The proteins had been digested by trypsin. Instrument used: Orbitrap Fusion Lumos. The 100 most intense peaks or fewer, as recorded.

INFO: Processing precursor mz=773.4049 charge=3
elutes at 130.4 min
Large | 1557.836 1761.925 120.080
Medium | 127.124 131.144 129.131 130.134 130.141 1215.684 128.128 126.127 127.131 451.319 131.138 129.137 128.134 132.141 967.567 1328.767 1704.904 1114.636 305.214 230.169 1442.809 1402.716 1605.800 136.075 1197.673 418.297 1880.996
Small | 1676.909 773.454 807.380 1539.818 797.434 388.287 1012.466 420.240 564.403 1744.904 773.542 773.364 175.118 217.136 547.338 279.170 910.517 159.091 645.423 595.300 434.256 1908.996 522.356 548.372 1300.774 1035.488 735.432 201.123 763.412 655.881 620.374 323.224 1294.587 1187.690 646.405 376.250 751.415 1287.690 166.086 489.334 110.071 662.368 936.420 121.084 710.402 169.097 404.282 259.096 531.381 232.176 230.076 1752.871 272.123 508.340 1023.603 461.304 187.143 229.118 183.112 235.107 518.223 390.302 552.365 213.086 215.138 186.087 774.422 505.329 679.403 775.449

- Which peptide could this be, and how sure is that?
  [+304.2071]-DK[+304.2071]DFTLNDFGFMIF (very high)

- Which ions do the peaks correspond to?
  120.08 Imm-F; 121.08 Imm-F isotope; 126.13 tag reporter; 127.12 tag reporter; 127.13 tag reporter; 128.13 tag reporter; 128.13 tag reporter; 129.13 tag reporter; 129.14 tag reporter; 130.13 tag reporter; 130.14 tag reporter; 131.14 tag reporter; 131.14 tag reporter; 132.14 tag reporter; 166.09 y1; 187.14 internal TL-CO; 215.14 internal TL; 230.08 internal ND; 279.17 y2; 305.21 cleaved tag; 420.24 b1; 655.88 b6-H2O++; 967.57 b3; 1114.64 b4; 1187.69 a5; 1197.67 b5-H2O; 1215.68 b5; 1300.77 a6; 1328.77 b6; 1442.81 b7; 1539.82 b8-H2O; 1557.84 b8; 1676.91 a9; 1704.90 b9; 1744.90 b10-NH3; 1761.93 b10; 1881.00 a11; 1909.00 b11